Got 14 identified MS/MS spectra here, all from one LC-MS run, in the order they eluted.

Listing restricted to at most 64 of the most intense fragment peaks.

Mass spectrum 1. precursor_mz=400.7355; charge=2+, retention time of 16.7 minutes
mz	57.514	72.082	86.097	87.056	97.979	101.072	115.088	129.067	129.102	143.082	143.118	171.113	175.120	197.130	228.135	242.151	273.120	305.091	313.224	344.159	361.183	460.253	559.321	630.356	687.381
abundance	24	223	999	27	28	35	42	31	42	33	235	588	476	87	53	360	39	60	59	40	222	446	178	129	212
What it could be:
  LGAVVADR (confidence 0.99)
Theoretical neutral mass: 799.4552 Da
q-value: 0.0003
Neutral mass: 799.456 Da
Residues whose order the peaks leave open: A6-D7
Ions assigned: 72.08 -> imm. V; 86.10 -> imm. L/I; 101.07 -> GA-CO internal; 129.07 -> GA internal; 143.12 -> a2; 171.11 -> b2; 175.12 -> y1; 228.14 -> GAV internal; 242.15 -> b3; 273.12 -> y2-NH3; 344.16 -> y3-NH3; 361.18 -> y3; 460.25 -> y4; 559.32 -> y5; 630.36 -> y6; 687.38 -> y7

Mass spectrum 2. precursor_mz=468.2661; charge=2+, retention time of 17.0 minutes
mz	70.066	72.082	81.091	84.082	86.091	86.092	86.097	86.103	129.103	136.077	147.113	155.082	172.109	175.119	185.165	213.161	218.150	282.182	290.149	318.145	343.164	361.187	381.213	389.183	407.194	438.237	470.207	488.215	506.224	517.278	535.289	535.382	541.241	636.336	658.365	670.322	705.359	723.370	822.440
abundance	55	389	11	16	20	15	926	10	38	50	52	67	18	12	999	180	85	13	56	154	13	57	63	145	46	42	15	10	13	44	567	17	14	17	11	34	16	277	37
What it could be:
  LVSTPGYAK (confidence 0.99)
Theoretical neutral mass: 934.5124 Da
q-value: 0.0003
Source protein: Mitochondrial phosphate carrier protein (SMACR_01187, A0A8S8ZVT5)
Neutral mass: 934.518 Da
Residues whose order the peaks leave open: none
Ions assigned: 70.07 -> imm. P; 72.08 -> imm. V; 84.08 -> imm. K-NH3; 86.10 -> imm. L/I; 129.10 -> y1-H2O; 136.08 -> imm. Y; 147.11 -> y1; 155.08 -> PG internal; 185.17 -> a2; 213.16 -> b2; 218.15 -> y2; 282.18 -> b3-H2O; 318.15 -> PGY internal; 343.16 -> STPG internal; 381.21 -> y3; 389.18 -> PGYA internal; 438.24 -> y4; 535.29 -> y5; 636.34 -> y6; 705.36 -> y7-H2O; 723.37 -> y7; 822.44 -> y8

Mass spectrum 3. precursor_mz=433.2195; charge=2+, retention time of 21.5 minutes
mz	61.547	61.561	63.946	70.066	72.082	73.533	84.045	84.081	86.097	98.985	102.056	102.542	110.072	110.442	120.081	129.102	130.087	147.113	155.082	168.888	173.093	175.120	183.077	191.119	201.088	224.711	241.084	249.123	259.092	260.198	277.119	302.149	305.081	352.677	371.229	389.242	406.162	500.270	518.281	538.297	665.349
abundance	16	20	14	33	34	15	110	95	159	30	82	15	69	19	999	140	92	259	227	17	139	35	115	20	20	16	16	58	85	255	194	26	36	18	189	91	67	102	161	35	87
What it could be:
  EAFEELK (confidence 0.99)
Theoretical neutral mass: 864.4229 Da
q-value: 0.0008
Source protein: guanylate kinase (SMACR_01050, A0A8S8ZW15)
Neutral mass: 864.424 Da
Residues whose order the peaks leave open: E1-A2
Ions assigned: 84.05 -> imm. E-H2O; 84.08 -> imm. K-NH3; 86.10 -> imm. L/I; 102.06 -> a1; 120.08 -> imm. F; 129.10 -> y1-H2O; 130.09 -> y1-NH3; 147.11 -> y1; 173.09 -> a2; 183.08 -> b2-H2O; 201.09 -> b2; 241.08 -> EE-H2O internal; 249.12 -> FE-CO internal; 259.09 -> EE internal; 260.20 -> y2; 277.12 -> FE internal; 371.23 -> y3-H2O; 389.24 -> y3; 406.16 -> FEE internal; 500.27 -> y4-H2O; 518.28 -> y4; 665.35 -> y5

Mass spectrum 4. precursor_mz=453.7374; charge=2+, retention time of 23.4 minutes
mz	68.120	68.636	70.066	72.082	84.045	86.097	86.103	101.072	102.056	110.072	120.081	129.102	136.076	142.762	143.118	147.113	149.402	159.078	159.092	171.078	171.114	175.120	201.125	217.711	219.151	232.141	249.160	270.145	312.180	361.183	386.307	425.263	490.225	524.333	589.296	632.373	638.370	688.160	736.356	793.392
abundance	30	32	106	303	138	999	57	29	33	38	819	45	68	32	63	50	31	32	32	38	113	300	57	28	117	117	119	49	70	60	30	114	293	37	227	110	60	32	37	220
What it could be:
  LGFVEEGR (confidence 0.99)
Theoretical neutral mass: 905.4607 Da
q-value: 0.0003
Source protein: N-acetyltransferase domain-containing protein (SMACR_02751, A0A8S8ZFQ5)
Neutral mass: 905.460 Da
Residues whose order the peaks leave open: none
Ions assigned: 72.08 -> imm. V; 84.05 -> imm. E-H2O; 86.10 -> imm. L/I; 102.06 -> imm. E; 120.08 -> imm. F; 143.12 -> a2; 171.11 -> b2; 175.12 -> y1; 232.14 -> y2; 361.18 -> y3; 490.23 -> y4; 589.30 -> y5; 736.36 -> y6; 793.39 -> y7

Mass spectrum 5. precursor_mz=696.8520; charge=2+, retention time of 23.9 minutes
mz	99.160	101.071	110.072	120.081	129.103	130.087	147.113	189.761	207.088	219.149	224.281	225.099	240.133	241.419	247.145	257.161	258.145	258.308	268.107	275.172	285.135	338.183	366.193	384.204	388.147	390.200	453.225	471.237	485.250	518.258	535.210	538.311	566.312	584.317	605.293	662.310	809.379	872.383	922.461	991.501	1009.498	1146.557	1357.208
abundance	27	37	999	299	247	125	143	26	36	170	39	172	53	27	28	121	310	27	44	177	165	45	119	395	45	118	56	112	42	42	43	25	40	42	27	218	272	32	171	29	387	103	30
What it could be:
  VFHSLFGSQDQK (confidence 0.99)
Theoretical neutral mass: 1391.6834 Da
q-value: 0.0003
Source protein: Probable enoyl-CoA hydratase, mitochondrial (SMACR_02210, A0A8S8ZMR8)
Neutral mass: 1391.689 Da
Residues whose order the peaks leave open: V1-F2
Ions assigned: 101.07 -> imm. Q; 110.07 -> imm. H; 120.08 -> imm. F; 129.10 -> y1-H2O; 130.09 -> y1-NH3; 147.11 -> y1; 207.09 -> HS-H2O internal; 219.15 -> a2; 225.10 -> HS internal; 247.15 -> b2; 257.16 -> y2-H2O; 258.15 -> y2-NH3; 275.17 -> y2; 285.14 -> FH internal; 338.18 -> HSL internal; 384.20 -> b3; 388.15 -> GSQD internal; 390.20 -> y3; 453.23 -> b4-H2O; 471.24 -> b4; 485.25 -> FHSL internal; 518.26 -> y4; 566.31 -> b5-H2O; 584.32 -> b5; 605.29 -> y5; 662.31 -> y6; 809.38 -> y7; 922.46 -> y8; 1009.50 -> y9; 1146.56 -> y10

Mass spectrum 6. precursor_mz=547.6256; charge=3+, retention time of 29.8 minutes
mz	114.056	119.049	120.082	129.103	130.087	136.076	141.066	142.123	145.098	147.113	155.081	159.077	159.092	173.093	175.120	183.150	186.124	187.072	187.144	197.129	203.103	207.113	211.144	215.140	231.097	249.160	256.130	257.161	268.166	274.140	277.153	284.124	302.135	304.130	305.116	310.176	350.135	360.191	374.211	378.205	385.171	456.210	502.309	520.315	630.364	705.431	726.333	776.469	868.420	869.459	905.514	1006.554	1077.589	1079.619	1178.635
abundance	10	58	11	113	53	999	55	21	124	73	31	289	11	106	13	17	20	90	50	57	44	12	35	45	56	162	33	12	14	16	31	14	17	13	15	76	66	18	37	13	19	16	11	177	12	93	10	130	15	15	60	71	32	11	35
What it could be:
  DAYLTATEAGKPLYK (confidence 0.99)
Theoretical neutral mass: 1639.8457 Da
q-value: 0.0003
Source protein: N-acetyltransferase domain-containing protein (SMACR_08520, A0A8S8ZBA3)
Neutral mass: 1639.855 Da
Residues whose order the peaks leave open: D1-A2, G10-K11, P12-L13
Ions assigned: 129.10 -> y1-H2O; 130.09 -> y1-NH3; 136.08 -> imm. Y; 145.10 -> TA-CO internal; 147.11 -> y1; 155.08 -> TA-H2O internal; 159.08 -> a2; 173.09 -> TA internal; 183.15 -> PL-CO internal; 186.12 -> GK internal; 187.07 -> b2; 187.14 -> LT-CO internal; 197.13 -> LT-H2O internal; 203.10 -> TE-CO internal; 211.14 -> PL internal; 215.14 -> LT internal; 231.10 -> TE internal; 249.16 -> YL-CO internal; 256.13 -> TAT-H2O internal; 257.16 -> AGK internal; 274.14 -> TAT internal; 277.15 -> YL internal; 284.12 -> ATE-H2O internal; 302.14 -> ATE internal; 310.18 -> y2; 350.14 -> b3; 360.19 -> YLT-H2O internal; 378.21 -> YLT internal; 520.32 -> y4; 705.43 -> y6; 776.47 -> y7; 905.51 -> y8; 1006.55 -> y9; 1077.59 -> y10; 1178.64 -> y11

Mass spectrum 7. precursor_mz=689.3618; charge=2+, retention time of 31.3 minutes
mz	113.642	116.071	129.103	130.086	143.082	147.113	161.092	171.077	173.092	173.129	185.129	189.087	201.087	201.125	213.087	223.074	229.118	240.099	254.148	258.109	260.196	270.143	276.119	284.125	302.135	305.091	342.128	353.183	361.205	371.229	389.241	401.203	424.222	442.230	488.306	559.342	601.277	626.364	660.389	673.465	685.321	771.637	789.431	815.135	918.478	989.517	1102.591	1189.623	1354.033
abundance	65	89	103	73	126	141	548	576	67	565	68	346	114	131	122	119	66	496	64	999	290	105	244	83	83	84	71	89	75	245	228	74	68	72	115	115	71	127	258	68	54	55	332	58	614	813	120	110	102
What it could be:
  TSSLAEETAVELK (confidence 0.99)
Theoretical neutral mass: 1376.7035 Da
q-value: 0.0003
Source protein: Large ribosomal subunit protein mL67 (SMACR_08098, A0A8S8ZSG9)
Neutral mass: 1376.709 Da
Residues whose order the peaks leave open: T1-S2
Ions assigned: 129.10 -> y1-H2O; 130.09 -> y1-NH3; 147.11 -> y1; 161.09 -> a2; 171.08 -> b2-H2O; 173.09 -> TA internal; 173.13 -> SL-CO internal; 185.13 -> LA internal; 189.09 -> b2; 201.09 -> AE internal; 201.13 -> SL internal; 229.12 -> VE internal; 258.11 -> b3-H2O; 260.20 -> y2; 276.12 -> b3; 284.13 -> ETA-H2O internal; 302.14 -> ETA internal; 371.23 -> y3-H2O; 389.24 -> y3; 401.20 -> SLAE internal; 442.23 -> b5-H2O; 488.31 -> y4; 559.34 -> y5; 660.39 -> y6; 789.43 -> y7; 918.48 -> y8; 989.52 -> y9; 1102.59 -> y10; 1189.62 -> y11

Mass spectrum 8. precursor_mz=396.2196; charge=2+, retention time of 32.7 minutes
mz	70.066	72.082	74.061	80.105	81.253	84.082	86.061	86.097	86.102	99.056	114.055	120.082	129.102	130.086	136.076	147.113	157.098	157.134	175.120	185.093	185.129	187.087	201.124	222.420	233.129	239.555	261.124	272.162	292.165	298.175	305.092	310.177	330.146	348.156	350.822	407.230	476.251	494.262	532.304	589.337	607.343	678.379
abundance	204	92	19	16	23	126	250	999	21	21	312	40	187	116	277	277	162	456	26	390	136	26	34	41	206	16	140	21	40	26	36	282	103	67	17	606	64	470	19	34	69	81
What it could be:
  (+42.01)-AALSPYK (confidence 0.99)
Theoretical neutral mass: 790.4225 Da
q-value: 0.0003
Source protein: Orotate phosphoribosyltransferase (SMACR_01699, A0A8S9A5H5)
Neutral mass: 790.425 Da
Residues whose order the peaks leave open: none
Ions assigned: 70.07 -> imm. P; 84.08 -> imm. K-NH3; 86.06 -> a1; 86.10 -> imm. L/I; 114.06 -> b1; 129.10 -> y1-H2O; 130.09 -> y1-NH3; 136.08 -> imm. Y; 147.11 -> y1; 157.10 -> a2; 157.13 -> AL-CO internal; 185.09 -> b2; 185.13 -> AL internal; 201.12 -> LS internal; 233.13 -> PY-CO internal; 261.12 -> PY internal; 272.16 -> ALS internal; 292.17 -> y2-H2O; 298.18 -> b3; 310.18 -> y2; 330.15 -> SPY-H2O internal; 348.16 -> SPY internal; 407.23 -> y3; 476.25 -> y4-H2O; 494.26 -> y4; 589.34 -> y5-H2O; 607.34 -> y5; 678.38 -> y6

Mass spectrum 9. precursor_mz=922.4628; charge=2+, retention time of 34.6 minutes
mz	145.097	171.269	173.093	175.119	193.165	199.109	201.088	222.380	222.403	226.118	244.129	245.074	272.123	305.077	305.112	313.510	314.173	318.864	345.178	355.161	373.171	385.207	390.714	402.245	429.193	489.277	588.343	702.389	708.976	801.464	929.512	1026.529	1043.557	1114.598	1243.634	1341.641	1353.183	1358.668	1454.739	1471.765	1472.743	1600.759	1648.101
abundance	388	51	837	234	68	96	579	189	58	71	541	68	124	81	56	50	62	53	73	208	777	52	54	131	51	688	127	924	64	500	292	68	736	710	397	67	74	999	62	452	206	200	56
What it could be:
  TAAEIDEANQVNVSNLR (confidence 0.99)
Theoretical neutral mass: 1842.9072 Da
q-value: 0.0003
Source protein: Cytochrome b-c1 complex subunit Rieske, mitochondrial (SMACR_04732, A0A8S8ZFT7)
Neutral mass: 1842.911 Da
Residues whose order the peaks leave open: T1-A2, N15-L16
Ions assigned: 145.10 -> a2; 173.09 -> b2; 175.12 -> y1; 201.09 -> AE internal; 226.12 -> b3-H2O; 244.13 -> b3; 245.07 -> DE internal; 272.12 -> AAE internal; 314.17 -> AEI internal; 345.18 -> a4; 355.16 -> b4-H2O; 373.17 -> b4; 385.21 -> AAEI internal; 402.25 -> y3; 489.28 -> y4; 588.34 -> y5; 702.39 -> y6; 801.46 -> y7; 929.51 -> y8; 1026.53 -> y9-NH3; 1043.56 -> y9; 1114.60 -> y10; 1243.63 -> y11; 1341.64 -> y12-NH3; 1358.67 -> y12; 1454.74 -> y13-NH3; 1471.77 -> y13

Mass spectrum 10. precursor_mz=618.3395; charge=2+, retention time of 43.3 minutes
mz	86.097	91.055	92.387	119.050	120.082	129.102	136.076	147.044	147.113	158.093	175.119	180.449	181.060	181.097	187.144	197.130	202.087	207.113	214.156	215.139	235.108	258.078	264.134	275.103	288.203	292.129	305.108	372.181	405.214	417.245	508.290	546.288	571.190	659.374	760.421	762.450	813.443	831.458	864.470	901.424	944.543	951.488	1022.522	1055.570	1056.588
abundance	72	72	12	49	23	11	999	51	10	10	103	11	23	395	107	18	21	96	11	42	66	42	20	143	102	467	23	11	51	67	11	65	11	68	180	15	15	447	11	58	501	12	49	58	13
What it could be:
  YQIATLEELR (confidence 0.99)
Theoretical neutral mass: 1234.6558 Da
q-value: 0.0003
Source protein: Pyrimidine 5'-nucleotidase (SMACR_01726, A0A8S9A1U0)
Neutral mass: 1234.664 Da
Residues whose order the peaks leave open: Y1-Q2
Ions assigned: 86.10 -> imm. L/I; 136.08 -> imm. Y; 158.09 -> y1-NH3; 175.12 -> y1; 187.14 -> TL-CO internal; 197.13 -> TL-H2O internal; 215.14 -> TL internal; 264.13 -> a2; 275.10 -> b2-NH3; 288.20 -> y2; 292.13 -> b2; 405.21 -> b3; 417.25 -> y3; 546.29 -> y4; 659.37 -> y5; 760.42 -> y6; 813.44 -> y7-H2O; 831.46 -> y7; 944.54 -> y8; 1055.57 -> y9-NH3

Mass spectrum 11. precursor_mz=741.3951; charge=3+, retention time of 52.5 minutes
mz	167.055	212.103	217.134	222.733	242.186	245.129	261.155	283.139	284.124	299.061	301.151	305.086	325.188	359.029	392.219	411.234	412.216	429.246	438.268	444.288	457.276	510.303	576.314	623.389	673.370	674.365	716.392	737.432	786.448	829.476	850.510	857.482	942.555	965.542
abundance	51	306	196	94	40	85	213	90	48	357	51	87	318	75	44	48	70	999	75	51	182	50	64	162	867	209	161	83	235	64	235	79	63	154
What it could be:
  KGPNLLGGIDNDGNALPFPANK (confidence 0.99)
Theoretical neutral mass: 2221.1491 Da
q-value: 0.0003
Source protein: Ribosomal protein S35, mitochondrial (SMACR_06823, A0A8S8ZPT9)
Neutral mass: 2221.163 Da
Residues whose order the peaks leave open: K1-L5, N11-N14, P19-A20, N21-K22
Ions assigned: 212.10 -> PN internal; 217.13 -> PF-CO internal; 245.13 -> PF internal; 261.16 -> y2; 283.14 -> PAN internal; 325.19 -> PNL internal; 411.23 -> y4-H2O; 412.22 -> y4-NH3; 429.25 -> y4; 438.27 -> PNLL internal; 510.30 -> b5; 576.31 -> y5; 623.39 -> b6; 673.37 -> y6; 737.43 -> b8; 786.45 -> y7; 850.51 -> b9; 857.48 -> y8; 965.54 -> b10

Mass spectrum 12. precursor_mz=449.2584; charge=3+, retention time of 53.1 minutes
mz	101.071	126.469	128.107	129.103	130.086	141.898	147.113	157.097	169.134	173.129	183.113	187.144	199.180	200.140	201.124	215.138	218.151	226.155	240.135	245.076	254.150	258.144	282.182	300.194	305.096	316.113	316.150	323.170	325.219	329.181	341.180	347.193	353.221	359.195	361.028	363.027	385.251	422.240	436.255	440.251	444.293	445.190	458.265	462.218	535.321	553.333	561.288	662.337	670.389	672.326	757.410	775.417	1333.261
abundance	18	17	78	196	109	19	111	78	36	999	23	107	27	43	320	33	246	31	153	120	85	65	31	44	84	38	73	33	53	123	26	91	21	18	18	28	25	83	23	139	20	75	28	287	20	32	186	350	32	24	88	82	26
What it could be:
  SLVGTILTVDEAK (confidence 0.99)
Theoretical neutral mass: 1344.7500 Da
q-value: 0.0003
Source protein: quinol--cytochrome-c reductase (SMACR_08476, A0A8S8ZGR1)
Neutral mass: 1344.753 Da
Residues whose order the peaks leave open: S1-L2, G4-T5
Ions assigned: 129.10 -> y1-H2O; 130.09 -> y1-NH3; 147.11 -> y1; 157.10 -> VG internal; 173.13 -> a2; 183.11 -> b2-H2O; 187.14 -> TI-CO internal; 200.14 -> y2-H2O; 201.12 -> b2; 215.14 -> TI internal; 218.15 -> y2; 240.14 -> VGT-H2O internal; 245.08 -> DE internal; 258.14 -> VGT internal; 282.18 -> b3-H2O; 300.19 -> b3; 316.11 -> DEA internal; 316.15 -> TVD internal; 329.18 -> y3-H2O; 347.19 -> y3; 440.25 -> b5-H2O; 445.19 -> y4-NH3; 458.27 -> b5; 462.22 -> y4; 553.33 -> b6-H2O; 561.29 -> y5; 662.34 -> y6; 757.41 -> y7-H2O; 775.42 -> y7

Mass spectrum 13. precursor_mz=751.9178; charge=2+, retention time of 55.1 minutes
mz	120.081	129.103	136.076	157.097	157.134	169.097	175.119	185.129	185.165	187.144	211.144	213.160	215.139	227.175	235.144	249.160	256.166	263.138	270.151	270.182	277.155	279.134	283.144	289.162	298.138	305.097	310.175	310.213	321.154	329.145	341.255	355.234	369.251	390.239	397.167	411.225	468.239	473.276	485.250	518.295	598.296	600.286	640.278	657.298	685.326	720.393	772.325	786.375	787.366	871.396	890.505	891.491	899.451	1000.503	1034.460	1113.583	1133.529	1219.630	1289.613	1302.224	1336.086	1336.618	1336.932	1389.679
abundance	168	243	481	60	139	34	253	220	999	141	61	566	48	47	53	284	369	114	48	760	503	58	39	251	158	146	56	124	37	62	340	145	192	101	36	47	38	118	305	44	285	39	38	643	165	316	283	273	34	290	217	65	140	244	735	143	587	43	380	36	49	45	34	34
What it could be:
  IYILTLTSPPDNR (confidence 0.99)
Theoretical neutral mass: 1501.8140 Da
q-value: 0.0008
Source protein: Enoyl-CoA hydratase/isomerase (SMACR_07782, A0A8S8ZJN8)
Neutral mass: 1501.821 Da
Residues whose order the peaks leave open: I1-Y2, P9-D11
Ions assigned: 136.08 -> imm. Y; 175.12 -> y1; 249.16 -> a2; 277.16 -> b2; 289.16 -> y2; 390.24 -> b3; 598.30 -> y5; 685.33 -> y6; 786.38 -> y7; 899.45 -> y8; 1000.50 -> y9; 1113.58 -> y10
Probable second peptide in the scan: IVGVVYVDGDFYR (2+), giving 213.16 -> b2; 270.18 -> b3; 369.25 -> b4; 485.25 -> y3; 657.30 -> y5; 772.33 -> y6; 871.40 -> y7; 1034.46 -> y8; 1133.53 -> y9; 1289.61 -> y11

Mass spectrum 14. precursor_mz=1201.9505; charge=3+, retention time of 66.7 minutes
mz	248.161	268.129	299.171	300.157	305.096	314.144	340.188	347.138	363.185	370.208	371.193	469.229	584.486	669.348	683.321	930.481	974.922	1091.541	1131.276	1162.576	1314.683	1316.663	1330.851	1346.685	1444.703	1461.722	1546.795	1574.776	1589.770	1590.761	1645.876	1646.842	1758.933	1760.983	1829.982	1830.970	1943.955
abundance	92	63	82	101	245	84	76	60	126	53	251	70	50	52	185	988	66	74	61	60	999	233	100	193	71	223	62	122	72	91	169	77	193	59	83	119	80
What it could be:
  AVEAINAQGIEHIDIAIANAGAM(+15.99)PSTVPIEEVDTK (confidence 0.90)
Theoretical neutral mass: 3602.8138 Da
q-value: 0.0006
Neutral mass: 3602.830 Da
Residues whose order the peaks leave open: A1-E3, I5-A7, Q8-I13, I15-A16, N19-A20, G21-M23, P24-V27, P28-V32, T34-K35
Ions assigned: 248.16 -> y2; 299.17 -> AIN internal; 300.16 -> b3; 314.14 -> NAQ internal; 340.19 -> PIE internal; 347.14 -> AGAM(+15.99) internal; 363.19 -> y3; 370.21 -> AINA internal; 371.19 -> b4; 469.23 -> PIEE internal; 669.35 -> b7; 683.32 -> PIEEVD internal; 930.48 -> y8; 1314.68 -> y12; 1346.69 -> b13; 1444.70 -> b14-NH3; 1461.72 -> b14; 1589.77 -> y15; 1590.76 -> y15 iso1; 1645.88 -> b16; 1758.93 -> b17; 1829.98 -> b18; 1830.97 -> b18 iso1

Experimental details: The sample analysed here came from Sordaria macrospora. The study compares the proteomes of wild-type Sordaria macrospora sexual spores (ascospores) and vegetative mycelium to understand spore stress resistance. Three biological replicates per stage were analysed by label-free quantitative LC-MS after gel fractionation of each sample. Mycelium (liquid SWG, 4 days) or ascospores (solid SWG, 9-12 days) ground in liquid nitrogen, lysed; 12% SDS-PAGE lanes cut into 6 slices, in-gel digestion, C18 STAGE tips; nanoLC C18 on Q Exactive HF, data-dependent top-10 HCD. Conditions of this sample: genotype: wild type; medium: SWG medium. The protein sample was treated with trypsin for digestion. Acquired on Q Exactive HF with HCD.